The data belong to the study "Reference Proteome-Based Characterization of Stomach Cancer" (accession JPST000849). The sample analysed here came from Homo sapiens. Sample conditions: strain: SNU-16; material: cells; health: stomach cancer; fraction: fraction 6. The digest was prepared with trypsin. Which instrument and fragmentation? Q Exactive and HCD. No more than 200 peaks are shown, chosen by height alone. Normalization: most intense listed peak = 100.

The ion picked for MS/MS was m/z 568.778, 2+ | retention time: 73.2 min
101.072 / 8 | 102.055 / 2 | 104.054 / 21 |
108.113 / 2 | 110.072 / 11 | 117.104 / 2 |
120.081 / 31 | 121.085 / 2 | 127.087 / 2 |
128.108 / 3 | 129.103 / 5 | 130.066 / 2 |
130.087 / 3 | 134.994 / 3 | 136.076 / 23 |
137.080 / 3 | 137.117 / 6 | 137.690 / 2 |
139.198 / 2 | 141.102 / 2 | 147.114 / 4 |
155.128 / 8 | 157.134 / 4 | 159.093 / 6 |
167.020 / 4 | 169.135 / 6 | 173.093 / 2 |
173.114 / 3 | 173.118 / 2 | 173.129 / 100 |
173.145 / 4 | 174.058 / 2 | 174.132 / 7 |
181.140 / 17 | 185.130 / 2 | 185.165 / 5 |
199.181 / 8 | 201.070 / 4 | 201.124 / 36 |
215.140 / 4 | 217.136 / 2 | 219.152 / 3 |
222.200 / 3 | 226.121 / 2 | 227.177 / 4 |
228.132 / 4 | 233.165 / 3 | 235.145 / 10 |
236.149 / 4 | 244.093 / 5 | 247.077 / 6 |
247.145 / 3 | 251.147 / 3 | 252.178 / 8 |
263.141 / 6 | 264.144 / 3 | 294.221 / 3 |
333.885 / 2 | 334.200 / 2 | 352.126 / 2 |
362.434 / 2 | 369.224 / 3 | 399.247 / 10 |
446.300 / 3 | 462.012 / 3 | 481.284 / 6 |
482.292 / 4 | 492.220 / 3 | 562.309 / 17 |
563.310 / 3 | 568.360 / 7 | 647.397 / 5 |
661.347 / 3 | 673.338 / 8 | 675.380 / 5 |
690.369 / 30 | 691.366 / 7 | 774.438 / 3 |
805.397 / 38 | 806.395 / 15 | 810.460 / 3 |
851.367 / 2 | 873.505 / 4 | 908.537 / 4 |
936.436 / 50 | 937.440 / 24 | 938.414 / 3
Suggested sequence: SLMDQYFAR[Label:13C(6)] (high)
PTMs: a heavy SILAC label on R9 | Molecular formula: C44[13C]6H75N13O15S | Theoretical neutral mass: 1135.5428 Da | Bond coverage: 7 of 8 | Source protein: Eukaryotic translation initiation factor 4 gamma 2 (EIF4G2, P78344) | Position in protein: 272-280 | Taxon: Homo sapiens | Precursor neutral mass: 1135.541 Da | Order not fixed by the main ion series: S1-L2
Ions assigned:
  101.07 imm Q
  104.05 imm M
  120.08 imm F
  121.09 imm F M+1
  136.08 imm Y
  137.08 imm Y M+1
  173.13 a2
  174.13 a2 M+1
  181.14 y1
  201.12 b2
  244.09 int. DQ
  247.08 int. MD
  252.18 y2
  399.25 y3
  562.31 y4
  563.31 y4 M+1
  673.34 y5-NH3
  690.37 y5
  805.40 y6
  806.40 y6 M+1
  936.44 y7
  937.44 y7 M+1
  938.41 b8-H2O